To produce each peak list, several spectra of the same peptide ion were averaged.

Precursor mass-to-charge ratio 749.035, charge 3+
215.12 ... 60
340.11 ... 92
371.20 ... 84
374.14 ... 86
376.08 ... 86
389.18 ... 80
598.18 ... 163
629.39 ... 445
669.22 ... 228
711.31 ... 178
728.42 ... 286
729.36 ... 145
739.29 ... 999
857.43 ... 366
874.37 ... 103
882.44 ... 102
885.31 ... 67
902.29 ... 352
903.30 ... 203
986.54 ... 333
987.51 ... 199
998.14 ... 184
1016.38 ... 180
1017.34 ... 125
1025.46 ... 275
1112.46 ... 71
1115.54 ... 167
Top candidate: HIDC[Carbamidomethyl]AAAYNNEEEVGLALKK, probability 90%
Chemical formula: C96H153N27O33S
Theoretical neutral mass: 2244.0845 Da
Intensity explained: 78%
Cleavages seen: 9 of 19
Peak assignments: 371.20 = y3-17, 629.39 = y6, 711.31 = a7, 728.42 = y7, 729.36 = y7+i, 739.29 = b7, 857.43 = y8, 874.37 = a8, 902.29 = b8, 903.30 = b8+i, 986.54 = y9, 987.51 = y9+i, 998.14 = y18(2+), 1016.38 = b9, 1017.34 = b9+i, 1112.46 = b10-18, 1115.54 = y10

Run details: Species: Zea mays. Which fragmentation method? HCD. Fragment masses are of low resolution, good to about 0.5 m/z.